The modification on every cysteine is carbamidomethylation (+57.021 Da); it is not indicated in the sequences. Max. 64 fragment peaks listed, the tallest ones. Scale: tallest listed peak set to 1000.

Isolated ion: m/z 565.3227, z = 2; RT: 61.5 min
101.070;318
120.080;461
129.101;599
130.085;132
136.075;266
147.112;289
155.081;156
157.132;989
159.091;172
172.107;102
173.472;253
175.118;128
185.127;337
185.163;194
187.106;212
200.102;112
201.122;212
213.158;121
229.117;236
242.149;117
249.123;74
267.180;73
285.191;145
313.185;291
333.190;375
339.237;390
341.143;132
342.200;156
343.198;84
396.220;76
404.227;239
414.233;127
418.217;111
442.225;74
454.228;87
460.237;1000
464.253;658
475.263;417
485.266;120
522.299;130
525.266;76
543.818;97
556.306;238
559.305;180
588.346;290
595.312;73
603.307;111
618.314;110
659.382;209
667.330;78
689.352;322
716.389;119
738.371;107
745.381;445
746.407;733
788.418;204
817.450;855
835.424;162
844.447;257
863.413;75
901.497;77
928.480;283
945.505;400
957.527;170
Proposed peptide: ALQASALAAWK, very strong
Modified residues: none; Elemental formula: C52H84N14O14; Share of listed intensity explained: 52%; Cleavages seen: 9 of 10; Organism: Labeo rohita; Stretches of unproven order: A1-L2
Ions assigned: y1 +K 147.112 | y2 +W 333.190 | y3 +A 404.227 | y4 +A 475.263 | y5 +L 588.346 | y6 +A 659.382 | y7 +S 746.407 | y8 +A 817.450 | y9 +Q 945.505 | b2 +AL 185.127 | b3 +Q 313.185 | y1-H2O 129.101 | y1-NH3 130.085 | y9-NH3 928.480 | y9-H2O^2 464.253 | b5-NH3 454.228 | b6-NH3 525.266 | a2 157.132 | a3 285.191 | int QA-CO 172.107 | int QA 200.102 | int LQ 242.149 | Q immonium 101.070 | W immonium 159.091

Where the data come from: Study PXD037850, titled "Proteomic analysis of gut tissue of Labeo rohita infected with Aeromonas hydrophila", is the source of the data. The biological source of the sample is Labeo rohita. Experimental condition: material: intestine tissue; treatment: vehicle (PBS injection); time: 48 hours post infection. The proteins had been digested by trypsin. Fragment spectra were generated by HCD and measured on Orbitrap Fusion.